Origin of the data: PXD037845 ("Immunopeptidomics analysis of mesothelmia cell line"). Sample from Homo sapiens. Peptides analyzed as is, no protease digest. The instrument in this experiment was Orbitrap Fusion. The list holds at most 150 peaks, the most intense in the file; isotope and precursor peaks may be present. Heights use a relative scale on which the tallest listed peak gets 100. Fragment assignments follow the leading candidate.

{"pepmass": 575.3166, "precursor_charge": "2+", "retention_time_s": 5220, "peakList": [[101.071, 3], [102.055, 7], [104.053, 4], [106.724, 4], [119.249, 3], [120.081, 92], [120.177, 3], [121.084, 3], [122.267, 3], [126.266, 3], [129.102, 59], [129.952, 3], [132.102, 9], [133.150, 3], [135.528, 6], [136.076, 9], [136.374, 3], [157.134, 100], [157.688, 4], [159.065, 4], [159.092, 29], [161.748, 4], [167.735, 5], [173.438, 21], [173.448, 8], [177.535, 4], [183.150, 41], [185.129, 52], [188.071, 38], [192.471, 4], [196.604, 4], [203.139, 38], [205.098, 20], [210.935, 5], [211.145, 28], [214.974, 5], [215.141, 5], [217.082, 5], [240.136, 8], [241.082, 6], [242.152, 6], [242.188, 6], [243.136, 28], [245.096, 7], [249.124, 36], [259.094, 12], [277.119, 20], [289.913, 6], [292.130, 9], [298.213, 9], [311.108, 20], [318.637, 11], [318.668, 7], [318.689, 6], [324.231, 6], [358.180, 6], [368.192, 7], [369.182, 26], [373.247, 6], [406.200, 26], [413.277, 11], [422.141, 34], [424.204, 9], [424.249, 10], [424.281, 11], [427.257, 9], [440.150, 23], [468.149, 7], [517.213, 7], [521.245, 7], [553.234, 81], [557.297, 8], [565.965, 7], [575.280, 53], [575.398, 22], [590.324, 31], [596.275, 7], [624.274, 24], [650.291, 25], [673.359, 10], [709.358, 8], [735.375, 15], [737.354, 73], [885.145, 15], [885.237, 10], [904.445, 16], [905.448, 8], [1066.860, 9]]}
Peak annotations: 203.14 is y2+; 413.28 is y4+; 185.13 is b2+; 298.21 is b3+; 427.26 is b4+; 590.32 is b5+; 737.35 is b6+; 673.36 is b6-CH4SO+; 157.13 is a2+; 709.36 is a6+; 324.23 is internal PLL; 358.18 is internal M[Oxidation]PL; 406.20 is internal IEY; 422.14 is internal EYM[Oxidation]-H2O; 440.15 is internal EYM[Oxidation]; 521.25 is internal YM[Oxidation]PL; 553.23 is internal IEYM[Oxidation]; 102.06 is immonium E; 104.05 is immonium M; 136.08 is immonium Y
Rank 1: AIIEYM[Oxidation]PLLA (99%)
Elemental formula: C54H88N10O15S; Monoisotopic mass: 1148.6151 Da; Precursor error: +3.1 ppm